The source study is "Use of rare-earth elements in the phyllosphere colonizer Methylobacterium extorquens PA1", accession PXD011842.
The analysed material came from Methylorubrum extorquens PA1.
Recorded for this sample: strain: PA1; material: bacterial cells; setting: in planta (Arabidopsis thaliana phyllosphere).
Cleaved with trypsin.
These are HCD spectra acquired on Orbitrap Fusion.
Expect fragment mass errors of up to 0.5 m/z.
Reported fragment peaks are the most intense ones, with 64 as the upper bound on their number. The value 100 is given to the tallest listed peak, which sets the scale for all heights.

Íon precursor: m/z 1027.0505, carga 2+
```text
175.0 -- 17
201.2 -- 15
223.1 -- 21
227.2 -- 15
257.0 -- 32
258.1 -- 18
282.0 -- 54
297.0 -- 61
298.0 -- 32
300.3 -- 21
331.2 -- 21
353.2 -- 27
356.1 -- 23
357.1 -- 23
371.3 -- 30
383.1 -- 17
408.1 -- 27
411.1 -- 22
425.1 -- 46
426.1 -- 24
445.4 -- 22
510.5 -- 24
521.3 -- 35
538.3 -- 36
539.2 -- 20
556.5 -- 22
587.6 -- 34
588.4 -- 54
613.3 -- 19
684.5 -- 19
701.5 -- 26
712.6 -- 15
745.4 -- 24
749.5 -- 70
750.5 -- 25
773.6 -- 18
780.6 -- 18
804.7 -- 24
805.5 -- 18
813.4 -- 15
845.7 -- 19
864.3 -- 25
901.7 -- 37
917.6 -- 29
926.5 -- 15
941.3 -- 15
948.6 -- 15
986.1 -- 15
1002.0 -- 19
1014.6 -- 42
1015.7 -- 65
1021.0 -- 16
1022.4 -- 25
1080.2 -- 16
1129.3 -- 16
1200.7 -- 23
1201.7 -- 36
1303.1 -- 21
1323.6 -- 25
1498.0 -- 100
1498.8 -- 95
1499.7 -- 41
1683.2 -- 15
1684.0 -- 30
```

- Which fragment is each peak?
  175.0 y1+ +R, 331.2 y3+ +GV, 588.4 y6+ +GAE, 701.5 y7+ +L, 901.7 y9+ +EA, 1014.6 y10+ +I, 1200.7 y12+ +GE, 1498.0 y15+ +PSL, 749.5 y15++, 813.4 y16++ +Q, 1683.2 y17+ +G, 201.2 b2+ +LS, 300.3 b3+ +V, 371.3 b4+ +A, 556.5 b6+ +GQ, 684.5 y7-NH3+, 804.7 y16-H2O++, 353.2 b4-H2O+, 538.3 b6-H2O+, 712.6 a8+, 1498.8 y15+ isotope

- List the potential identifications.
    LSVAGQPSLGEIEALGAEGVR (prob. 0.99)

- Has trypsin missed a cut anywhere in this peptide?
  None were missed.

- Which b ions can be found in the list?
  b2, b3, b4 and b6.